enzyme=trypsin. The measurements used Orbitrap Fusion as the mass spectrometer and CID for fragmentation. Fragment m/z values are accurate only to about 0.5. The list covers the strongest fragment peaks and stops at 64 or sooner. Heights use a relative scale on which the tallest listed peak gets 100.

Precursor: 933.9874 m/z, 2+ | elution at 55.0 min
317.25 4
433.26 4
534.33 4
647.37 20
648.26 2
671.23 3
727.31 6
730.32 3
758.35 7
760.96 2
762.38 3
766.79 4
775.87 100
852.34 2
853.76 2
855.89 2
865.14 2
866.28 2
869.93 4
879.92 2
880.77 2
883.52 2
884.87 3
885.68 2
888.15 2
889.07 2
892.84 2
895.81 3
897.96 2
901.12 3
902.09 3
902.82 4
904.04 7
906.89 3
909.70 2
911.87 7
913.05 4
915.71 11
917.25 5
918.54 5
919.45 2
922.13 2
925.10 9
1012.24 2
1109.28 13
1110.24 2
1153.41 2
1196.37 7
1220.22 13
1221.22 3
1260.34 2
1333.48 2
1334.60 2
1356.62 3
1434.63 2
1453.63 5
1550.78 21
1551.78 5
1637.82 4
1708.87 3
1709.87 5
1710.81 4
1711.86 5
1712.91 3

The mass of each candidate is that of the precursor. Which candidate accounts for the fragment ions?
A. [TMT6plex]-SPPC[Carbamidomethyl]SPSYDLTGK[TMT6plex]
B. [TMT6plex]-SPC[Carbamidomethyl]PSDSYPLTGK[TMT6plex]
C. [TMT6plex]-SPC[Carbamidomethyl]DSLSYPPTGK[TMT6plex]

Answer: A, [TMT6plex]-SPPC[Carbamidomethyl]SPSYDLTGK[TMT6plex]. Count the b and y ions that match: 20 for A, 15 for B and 11 for C.

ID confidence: almost certain
Marked peaks: 775.87 -> y12^2; 1550.78 -> y12; 647.37 -> y4; 1220.22 -> b9; 1109.28 -> y8; 925.10 -> p-H2O^2; 758.35 -> b5; 727.31 -> y11^2; 1453.63 -> y11; 1551.78 -> y12 isotope; 433.26 -> y2; 317.25 -> b1; 534.33 -> y3; 762.38 -> y5; 730.32 -> a5; 1221.22 -> b9 isotope; 671.23 -> b4; 1356.62 -> y10; 648.26 -> y4 isotope; 1434.63 -> b11; 1110.24 -> y8 isotope; 1333.48 -> b10